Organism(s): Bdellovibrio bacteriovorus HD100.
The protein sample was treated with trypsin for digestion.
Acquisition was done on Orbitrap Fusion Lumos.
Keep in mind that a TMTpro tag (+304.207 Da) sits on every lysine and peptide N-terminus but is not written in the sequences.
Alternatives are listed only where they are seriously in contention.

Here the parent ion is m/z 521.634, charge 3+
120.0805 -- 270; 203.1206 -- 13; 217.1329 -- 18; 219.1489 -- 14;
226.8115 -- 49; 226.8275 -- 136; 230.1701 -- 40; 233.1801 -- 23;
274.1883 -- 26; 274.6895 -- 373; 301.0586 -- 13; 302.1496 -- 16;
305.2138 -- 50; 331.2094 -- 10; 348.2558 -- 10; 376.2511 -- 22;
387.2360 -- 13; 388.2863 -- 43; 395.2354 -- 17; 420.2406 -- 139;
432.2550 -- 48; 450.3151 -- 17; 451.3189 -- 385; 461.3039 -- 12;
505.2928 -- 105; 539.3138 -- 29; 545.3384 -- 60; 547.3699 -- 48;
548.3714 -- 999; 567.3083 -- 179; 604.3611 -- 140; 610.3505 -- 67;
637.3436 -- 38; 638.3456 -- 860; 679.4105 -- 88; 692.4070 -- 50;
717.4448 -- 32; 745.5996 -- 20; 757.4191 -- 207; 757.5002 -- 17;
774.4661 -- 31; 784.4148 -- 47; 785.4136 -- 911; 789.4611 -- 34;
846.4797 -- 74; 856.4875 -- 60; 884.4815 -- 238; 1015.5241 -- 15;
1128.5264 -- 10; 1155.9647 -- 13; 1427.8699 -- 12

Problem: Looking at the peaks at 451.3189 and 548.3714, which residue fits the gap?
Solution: They sit 97.0525 apart, and that matches proline (P) (residue mass 97.0528).

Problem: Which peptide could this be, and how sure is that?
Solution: DFAFVMPK
Probability: 99%

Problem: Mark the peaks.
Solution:
  548.3714 y2
  785.4136 b4
  638.3456 b3
  451.3189 y1
  274.6895 y2 2+
  120.0805 immonium F
  884.4815 b5
  757.4191 a4
  567.3083 b2
  420.2406 b1
  679.4105 y3
  610.3505 a3
  856.4875 a5
  305.2138 tag ion
  539.3138 a2
  1015.5241 b6